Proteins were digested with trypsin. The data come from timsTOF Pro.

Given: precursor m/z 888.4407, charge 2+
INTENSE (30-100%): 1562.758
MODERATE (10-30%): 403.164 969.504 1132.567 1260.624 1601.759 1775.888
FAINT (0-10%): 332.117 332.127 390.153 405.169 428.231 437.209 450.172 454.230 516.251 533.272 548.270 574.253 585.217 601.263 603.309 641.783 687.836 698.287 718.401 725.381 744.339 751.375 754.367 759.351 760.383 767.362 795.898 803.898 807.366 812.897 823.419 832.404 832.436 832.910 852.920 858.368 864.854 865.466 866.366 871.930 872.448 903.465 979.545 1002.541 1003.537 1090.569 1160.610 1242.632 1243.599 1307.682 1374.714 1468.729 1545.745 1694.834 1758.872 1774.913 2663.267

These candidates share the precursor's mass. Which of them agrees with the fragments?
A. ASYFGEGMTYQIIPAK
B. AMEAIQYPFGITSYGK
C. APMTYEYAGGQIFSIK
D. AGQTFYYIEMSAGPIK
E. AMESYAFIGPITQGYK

Answer: B
Matched b and y fragment ions: 2 for A, 11 for B, 1 for C, 3 for D and 2 for E.

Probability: 99%
Peak identities: 454.230 = y(4) | 725.381 = y(7) | 872.448 = y(8) | 969.504 = y(9) | 1132.567 = y(10) | 1260.624 = y(11) | 852.920 = y(15)^2 | 332.127 = b(3) | 403.164 = b(4) | 516.251 = b(5) | 807.366 = b(7) | 1243.599 = y(11)-17 | 603.309 = int. PFGITS